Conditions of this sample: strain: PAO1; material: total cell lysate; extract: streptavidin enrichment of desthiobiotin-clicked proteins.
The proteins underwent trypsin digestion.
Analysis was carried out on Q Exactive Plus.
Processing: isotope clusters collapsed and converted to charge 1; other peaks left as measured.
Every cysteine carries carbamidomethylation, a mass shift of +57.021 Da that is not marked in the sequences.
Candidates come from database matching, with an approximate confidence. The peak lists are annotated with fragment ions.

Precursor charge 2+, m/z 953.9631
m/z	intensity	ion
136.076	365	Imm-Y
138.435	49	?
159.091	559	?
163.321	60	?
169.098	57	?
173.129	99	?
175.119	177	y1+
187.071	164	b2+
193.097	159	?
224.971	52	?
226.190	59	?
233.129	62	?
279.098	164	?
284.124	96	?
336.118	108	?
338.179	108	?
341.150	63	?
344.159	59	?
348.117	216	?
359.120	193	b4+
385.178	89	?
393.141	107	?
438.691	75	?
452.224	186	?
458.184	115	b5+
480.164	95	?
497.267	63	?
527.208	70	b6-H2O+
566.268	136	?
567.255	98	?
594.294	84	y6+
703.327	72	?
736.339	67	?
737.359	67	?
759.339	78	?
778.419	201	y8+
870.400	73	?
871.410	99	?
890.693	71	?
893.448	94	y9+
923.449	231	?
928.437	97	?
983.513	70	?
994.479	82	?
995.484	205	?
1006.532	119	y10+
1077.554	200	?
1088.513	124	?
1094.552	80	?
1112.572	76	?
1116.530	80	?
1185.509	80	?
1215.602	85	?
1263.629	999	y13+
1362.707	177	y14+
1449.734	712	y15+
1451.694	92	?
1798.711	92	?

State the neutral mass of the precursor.
First m/z − 1.00728, then × 2: 1905.912 Da.

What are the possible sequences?
DADGVSVGEALDAIGYAGAR (confidence 99%)